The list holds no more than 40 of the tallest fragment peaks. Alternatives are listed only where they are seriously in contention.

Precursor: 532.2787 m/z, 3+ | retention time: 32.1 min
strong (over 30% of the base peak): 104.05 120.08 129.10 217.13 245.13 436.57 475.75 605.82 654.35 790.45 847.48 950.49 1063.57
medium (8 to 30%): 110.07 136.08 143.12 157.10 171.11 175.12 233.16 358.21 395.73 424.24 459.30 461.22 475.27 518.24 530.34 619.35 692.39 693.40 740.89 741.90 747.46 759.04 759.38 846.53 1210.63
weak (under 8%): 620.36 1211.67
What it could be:
1. VGMPFICGPYAGKVR 0.99
Calculated monoisotopic mass: 1593.8160 Da | Precursor error: -1.1 ppm | Intensity explained: 83% | Bonds covered: 11 of 14 | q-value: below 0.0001 | Protein's organism: Akkermansia muciniphila | Stretches of unproven order: V1-G2, G12-V14
Ions assigned:
imm M: 104.05
imm F: 120.08
a2+: 129.10
imm Y: 136.08
b2+: 157.10
y1+: 175.12
int PF-CO: 217.13
int PF: 245.13
int PFI: 358.21
y7++: 395.73
y8++: 424.24
y12+++: 436.57
y4+: 459.30
int PFIC: 461.22
y9++: 475.75
int PFICG: 518.24
y5+: 530.34
y11++: 605.82
y12++: 654.35
y6+: 693.40
y7+: 790.45
y8+: 847.48
y9+: 950.49
y10+: 1063.57
y11+: 1210.63

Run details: The sample was sourced from Akkermansia muciniphila ATCC BAA-835. Experimental condition: strain: MucT (ATCC BAA-835); material: cells; medium: basal medium; treatment: vehicle control; time: 12 h. The digesting enzyme was trypsin. How were the spectra acquired? On Orbitrap Exploris 480, using HCD.